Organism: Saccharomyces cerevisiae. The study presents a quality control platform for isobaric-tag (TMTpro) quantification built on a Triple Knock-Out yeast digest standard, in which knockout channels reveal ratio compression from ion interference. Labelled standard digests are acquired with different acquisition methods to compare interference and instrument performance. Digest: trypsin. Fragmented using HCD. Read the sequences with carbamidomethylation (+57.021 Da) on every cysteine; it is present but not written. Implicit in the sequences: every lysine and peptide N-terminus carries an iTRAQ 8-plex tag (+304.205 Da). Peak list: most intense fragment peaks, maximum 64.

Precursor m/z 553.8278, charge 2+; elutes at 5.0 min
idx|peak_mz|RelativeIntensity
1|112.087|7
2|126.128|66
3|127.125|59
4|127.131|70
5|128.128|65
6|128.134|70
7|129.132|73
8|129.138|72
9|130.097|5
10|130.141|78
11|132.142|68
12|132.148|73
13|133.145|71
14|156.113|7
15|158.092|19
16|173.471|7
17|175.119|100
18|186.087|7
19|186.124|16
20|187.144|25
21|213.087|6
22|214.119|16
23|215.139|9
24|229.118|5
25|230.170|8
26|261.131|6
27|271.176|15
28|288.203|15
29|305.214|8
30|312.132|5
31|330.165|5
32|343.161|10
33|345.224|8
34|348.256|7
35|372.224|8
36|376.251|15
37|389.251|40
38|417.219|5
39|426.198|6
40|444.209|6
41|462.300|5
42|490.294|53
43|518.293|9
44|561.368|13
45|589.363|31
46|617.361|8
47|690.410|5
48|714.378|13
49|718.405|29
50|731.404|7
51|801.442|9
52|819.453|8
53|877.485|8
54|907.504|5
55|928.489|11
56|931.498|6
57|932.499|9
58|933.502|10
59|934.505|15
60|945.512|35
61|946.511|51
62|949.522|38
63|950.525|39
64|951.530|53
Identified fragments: 175.119 y1; 288.203 y2; 389.251 y3; 518.293 y4; 617.361 y5; 731.404 y6; 376.251 b1; 490.294 b2; 589.363 b3; 718.405 b4; 819.453 b5; 158.092 y1-17; 271.176 y2-17; 372.224 y3-17; 714.378 y6-17; 801.442 b5-18; 348.256 a1; 462.300 a2; 561.368 a3; 690.410 a4; 330.165 internal VET; 343.161 internal NVE; 444.209 internal NVET; 112.087 immonium R-17; 305.214 cleaved tag
First choice: ANVETIR, confident, 99%
PTMs: only the fixed ones
Mass error: +1.1 ppm
Cleavages seen: 6 of 6
From protein: ATPase GET3 (GET3, Q12154)
Position in protein: 221-227
Organism: Saccharomyces cerevisiae
Order taken from the database: none